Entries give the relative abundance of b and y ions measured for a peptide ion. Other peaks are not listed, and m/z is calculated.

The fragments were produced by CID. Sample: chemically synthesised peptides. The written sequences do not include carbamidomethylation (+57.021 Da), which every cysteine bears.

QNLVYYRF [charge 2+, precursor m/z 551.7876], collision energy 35
166.086	20	y1
243.109	59	b2
322.187	118	y2
356.193	137	b3
374.195	20	y5(2+)
430.737	20	y6(2+)
455.261	353	b4
469.248	313	b7(2+)
485.251	372	y3
618.325	20	b5
648.314	999	y4
747.382	313	y5
860.466	118	y6
937.489	20	b7

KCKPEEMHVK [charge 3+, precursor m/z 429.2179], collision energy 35
147.113	130	y1
246.181	92	y2
257.644	37	y4(2+)
289.133	92	b2
322.165	55	y5(2+)
383.240	130	y3
386.687	185	y6(2+)
452.207	55	b7(2+)
499.260	222	y8(2+)
514.281	148	y4
520.736	351	b8(2+)
570.270	814	b9(2+)
579.276	999	y9(2+)
643.323	92	y5
869.419	74	y7

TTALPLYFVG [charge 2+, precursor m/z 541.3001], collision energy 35
175.108	77	y2
203.103	38	b2
274.140	115	b3
322.176	576	y3
387.224	461	b4
484.277	77	b5
485.239	231	y4
597.361	154	b6
598.324	77	y5
695.376	884	y6
760.424	999	b7
907.492	576	b8

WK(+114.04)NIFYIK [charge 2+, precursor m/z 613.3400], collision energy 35
260.197	100	y2
423.260	210	y3
429.224	120	b2
483.745	10	b6(2+)
520.300	50	y7(2+)
540.287	10	b7(2+)
543.267	50	b3
570.329	260	y4
656.351	50	b4
683.413	100	y5
797.456	999	y6
803.420	100	b5
966.483	160	b6
1039.594	80	y7
1079.567	190	b7

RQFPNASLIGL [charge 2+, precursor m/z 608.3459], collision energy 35
189.123	20	y2
302.207	90	y3
415.292	20	y4
432.235	70	b3
457.746	260	b8(2+)
502.324	40	y5
514.288	999	b9(2+)
529.288	80	b4
542.799	769	b10(2+)
573.361	10	y6
643.331	20	b5
714.368	70	b6
784.456	70	y8
801.400	60	b7
914.484	390	b8
931.525	20	y9
1027.568	90	b9
1084.590	30	b10

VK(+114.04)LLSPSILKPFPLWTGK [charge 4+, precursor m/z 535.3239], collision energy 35
246.134	20	y4(2+)
305.182	30	y3
328.211	60	b5(2+)
342.214	20	b2
351.203	60	y6(2+)
376.737	30	b6(2+)
398.592	10	b10(3+)
420.253	40	b7(2+)
430.943	10	b11(3+)
433.932	40	y11(3+)
455.298	40	b3
462.943	10	y12(3+)
473.263	10	y8(2+)
476.795	20	b8(2+)
479.966	20	b12(3+)
491.261	170	y4
495.294	999	y13(3+)
512.317	90	b13(3+)
524.305	90	y14(3+)
568.382	70	b4
593.853	140	y10(2+)
599.694	20	y16(3+)
604.345	40	y5
612.038	20	b15(3+)
645.720	20	b16(3+)
645.911	30	b11(2+)
650.395	80	y11(2+)
655.414	320	b5
664.728	20	b17(3+)
680.407	20	y17(3+)
693.911	120	y12(2+)
701.398	40	y6
719.445	140	b12(2+)
742.437	170	y13(2+)
752.466	10	b6
785.953	20	y14(2+)
824.513	30	b14(2+)
839.499	40	b7
945.519	10	y8

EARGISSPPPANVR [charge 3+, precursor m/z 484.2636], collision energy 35
327.190	90	y6(2+)
351.182	30	b7(2+)
375.716	999	y7(2+)
399.709	150	b8(2+)
419.233	80	y8(2+)
448.235	130	b9(2+)
459.267	10	y4
462.749	30	y9(2+)
527.294	10	b5
556.320	250	y5
614.326	30	b6
653.373	320	y6
701.358	400	b7
750.426	60	y7